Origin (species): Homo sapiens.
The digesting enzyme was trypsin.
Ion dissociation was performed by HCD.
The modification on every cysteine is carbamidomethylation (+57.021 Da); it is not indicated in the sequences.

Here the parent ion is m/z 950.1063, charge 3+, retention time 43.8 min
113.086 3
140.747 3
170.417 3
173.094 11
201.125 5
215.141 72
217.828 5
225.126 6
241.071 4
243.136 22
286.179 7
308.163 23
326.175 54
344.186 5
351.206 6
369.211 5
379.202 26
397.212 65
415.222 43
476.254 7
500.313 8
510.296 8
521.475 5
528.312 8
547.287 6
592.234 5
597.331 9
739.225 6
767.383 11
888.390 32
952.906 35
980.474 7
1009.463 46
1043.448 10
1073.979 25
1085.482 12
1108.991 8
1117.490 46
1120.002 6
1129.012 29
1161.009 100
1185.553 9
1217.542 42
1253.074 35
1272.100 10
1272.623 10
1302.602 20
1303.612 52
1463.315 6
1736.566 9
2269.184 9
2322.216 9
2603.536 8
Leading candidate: EITALSSEIESEQEMKEM(+15.99)GYAATER
Estimated confidence: fairly high
Formula: C117H190N30O48S2; Calculated mass: 2847.2790 Da; Mass error: +6.3 ppm; Matched intensity: 82%; Protein match: Butyrophilin subfamily 3 member A2 (BTN3A2, P78410); Position in protein: 276-300
Interpreted peaks: 476.25: y4; 547.29: y5; 767.38: y7; 1043.45: y9; 1302.60: y11; 888.39: y15^2+; 952.91: y16^2+; 1009.46: y17^2+; 1073.98: y18^2+; 1117.49: y19^2+; 1161.01: y20^2+; 1217.54: y21^2+; 1253.07: y22^2+; 1303.61: y23^2+; 243.14: b2; 344.19: b3; 415.22: b4; 528.31: b5; 1108.99: y19-NH3^2+; 1129.01: y20-CH4SO^2+; 1185.55: y21-CH4SO^2+; 225.13: b2-H2O; 326.18: b3-H2O; 397.21: b4-H2O; 510.30: b5-H2O; 597.33: b6-H2O; 215.14: a2; 500.31: a5; 173.09: int TA; 201.13: int LS; 286.18: int ITA